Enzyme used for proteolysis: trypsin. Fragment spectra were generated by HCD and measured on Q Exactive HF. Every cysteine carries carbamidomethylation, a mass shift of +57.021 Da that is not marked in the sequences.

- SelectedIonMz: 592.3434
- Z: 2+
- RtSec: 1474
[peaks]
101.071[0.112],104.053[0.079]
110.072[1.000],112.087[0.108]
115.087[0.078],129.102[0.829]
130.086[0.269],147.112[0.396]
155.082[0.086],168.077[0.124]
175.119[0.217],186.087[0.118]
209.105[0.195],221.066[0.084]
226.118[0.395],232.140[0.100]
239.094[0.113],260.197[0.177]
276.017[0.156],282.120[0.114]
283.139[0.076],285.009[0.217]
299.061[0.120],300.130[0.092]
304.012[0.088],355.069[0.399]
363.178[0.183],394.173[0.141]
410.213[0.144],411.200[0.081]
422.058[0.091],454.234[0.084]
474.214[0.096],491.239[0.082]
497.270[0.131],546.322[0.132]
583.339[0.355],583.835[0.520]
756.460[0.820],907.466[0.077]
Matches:
* QGNKPLSQALK - near certain
Modified residues: none
Calculated monoisotopic mass: 1182.6721 Da
Precursor error: +0.1 ppm
Share of listed intensity explained: 47%
Backbone bonds with an ion: 6 of 10
Measured neutral mass: 1182.672 Da
Peak labels:
- 101.071: a1
- 129.102: y1-18
- 130.086: y1-17
- 147.112: y1
- 168.077: b2-18
- 186.087: b2
- 260.197: y2
- 282.120: b3-18
- 300.130: b3
- 410.213: b4-18
- 411.200: b4-17
- 454.234: b9-17(2+)
- 497.270: int PLSQA
- 546.322: y5
- 583.339: parent-18(2+)
- 756.460: y7
- 907.466: b9-17